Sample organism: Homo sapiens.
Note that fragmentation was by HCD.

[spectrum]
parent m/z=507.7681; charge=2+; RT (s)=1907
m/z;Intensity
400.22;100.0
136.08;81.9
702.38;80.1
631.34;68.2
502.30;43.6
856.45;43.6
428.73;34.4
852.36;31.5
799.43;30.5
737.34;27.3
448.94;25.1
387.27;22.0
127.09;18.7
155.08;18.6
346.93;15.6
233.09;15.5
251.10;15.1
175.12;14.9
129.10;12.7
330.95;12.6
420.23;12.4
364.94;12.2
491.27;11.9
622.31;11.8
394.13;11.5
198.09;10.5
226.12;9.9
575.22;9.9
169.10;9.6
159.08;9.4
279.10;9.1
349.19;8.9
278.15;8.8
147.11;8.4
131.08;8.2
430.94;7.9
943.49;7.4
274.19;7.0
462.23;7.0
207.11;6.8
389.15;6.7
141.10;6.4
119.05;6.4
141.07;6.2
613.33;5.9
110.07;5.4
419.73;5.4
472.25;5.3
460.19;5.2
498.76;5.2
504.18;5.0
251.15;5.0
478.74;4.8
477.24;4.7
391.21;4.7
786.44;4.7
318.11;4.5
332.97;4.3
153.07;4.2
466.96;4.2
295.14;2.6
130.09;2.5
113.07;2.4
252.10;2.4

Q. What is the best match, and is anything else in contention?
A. ASGPAEDLVR
Probability: 99%
Also possible: -

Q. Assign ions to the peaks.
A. [(127.09, "internal GP-CO"), (131.08, "a2"), (141.07, "b2-H2O"), (141.10, "internal PA-CO"), (155.08, "internal GP"), (159.08, "b2"), (169.10, "internal PA"), (175.12, "y1"), (198.09, "b3-H2O"), (226.12, "internal GPA"), (274.19, "y2"), (295.14, "b4-H2O"), (387.27, "y3"), (391.21, "y7-H2O²⁺"), (400.22, "y7²⁺"), (419.73, "y8-H2O²⁺"), (428.73, "y8²⁺"), (472.25, "y9²⁺"), (498.76, "p-H2O²⁺"), (502.30, "y4"), (613.33, "y5-H2O"), (631.34, "y5"), (702.38, "y6"), (799.43, "y7"), (856.45, "y8"), (943.49, "y9")]

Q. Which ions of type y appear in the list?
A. y1, y2, y3, y4, y5, y6, y7, y8 and y9.